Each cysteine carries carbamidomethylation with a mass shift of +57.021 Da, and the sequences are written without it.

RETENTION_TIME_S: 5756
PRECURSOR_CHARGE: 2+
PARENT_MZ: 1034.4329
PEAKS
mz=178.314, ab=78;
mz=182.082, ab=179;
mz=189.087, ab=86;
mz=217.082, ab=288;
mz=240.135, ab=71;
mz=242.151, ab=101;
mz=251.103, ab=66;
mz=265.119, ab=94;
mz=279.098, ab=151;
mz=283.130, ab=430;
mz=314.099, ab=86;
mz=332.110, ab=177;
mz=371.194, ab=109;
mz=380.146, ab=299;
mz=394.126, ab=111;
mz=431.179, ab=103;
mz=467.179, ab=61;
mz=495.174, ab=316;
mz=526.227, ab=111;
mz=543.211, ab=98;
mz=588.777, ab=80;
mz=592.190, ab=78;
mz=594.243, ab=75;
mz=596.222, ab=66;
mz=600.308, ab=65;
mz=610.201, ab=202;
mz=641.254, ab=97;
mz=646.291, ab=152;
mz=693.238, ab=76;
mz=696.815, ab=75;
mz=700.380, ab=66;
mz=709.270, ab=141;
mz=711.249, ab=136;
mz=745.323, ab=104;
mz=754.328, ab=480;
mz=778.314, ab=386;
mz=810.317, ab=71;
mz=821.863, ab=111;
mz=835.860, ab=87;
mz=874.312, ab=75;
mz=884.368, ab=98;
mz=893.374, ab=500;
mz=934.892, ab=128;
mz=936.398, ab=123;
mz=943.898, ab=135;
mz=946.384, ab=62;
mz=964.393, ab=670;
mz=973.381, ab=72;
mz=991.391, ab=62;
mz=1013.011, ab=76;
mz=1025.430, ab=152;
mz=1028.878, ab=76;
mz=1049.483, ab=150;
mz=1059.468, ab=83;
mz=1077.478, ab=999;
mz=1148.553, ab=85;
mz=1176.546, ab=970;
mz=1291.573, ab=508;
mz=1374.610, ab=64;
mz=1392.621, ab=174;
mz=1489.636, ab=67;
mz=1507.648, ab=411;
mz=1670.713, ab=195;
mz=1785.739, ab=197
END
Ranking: {"(-17.03)-QKGNDDHWIVDTDYDTY": "99%"}
Calculated mass: 2066.8494 Da
Share of listed intensity explained: 86%
Backbone bonds with an ion: 13 of 16
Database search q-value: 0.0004
Protein match: Retinol-binding protein 4 (RBP4, P02753)
Residues: 116-132
Observed mass: 2066.851 Da
Fragment assignments:
m/z 182.082: y1
m/z 189.087: internal DT-CO
m/z 217.082: internal DT
m/z 240.135: b2
m/z 251.103: internal DY-CO
m/z 265.119: y2-H2O
m/z 279.098: internal DY
m/z 283.130: y2
m/z 314.099: internal DTD-H2O
m/z 332.110: internal DTD
m/z 380.146: y3-H2O
m/z 394.126: internal DYD
m/z 431.179: internal VDTD
m/z 495.174: internal DTDY
m/z 526.227: b5
m/z 543.211: y4-H2O
m/z 588.777: b10²⁺
m/z 641.254: b6
m/z 646.291: b11²⁺
m/z 696.815: b12²⁺
m/z 745.323: b13-H2O²⁺
m/z 754.328: b13²⁺
m/z 778.314: b7
m/z 835.860: b14²⁺
m/z 874.312: y7-H2O
m/z 884.368: b15-H2O²⁺
m/z 893.374: b15²⁺
m/z 934.892: b16-H2O²⁺
m/z 936.398: a8
m/z 943.898: b16²⁺
m/z 946.384: b8-H2O
m/z 964.393: b8
m/z 973.381: y8-H2O
m/z 991.391: y8
m/z 1025.430: parent-H2O²⁺
m/z 1049.483: a9
m/z 1059.468: b9-H2O
m/z 1077.478: b9
m/z 1148.553: a10
m/z 1176.546: b10
m/z 1291.573: b11
m/z 1374.610: b12-H2O
m/z 1392.621: b12
m/z 1489.636: b13-H2O
m/z 1507.648: b13
m/z 1670.713: b14
m/z 1785.739: b15

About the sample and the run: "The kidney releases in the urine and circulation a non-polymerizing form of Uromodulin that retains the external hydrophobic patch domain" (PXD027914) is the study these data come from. Sample source (organism): Homo sapiens. Digest: chymotrypsin. These are HCD spectra.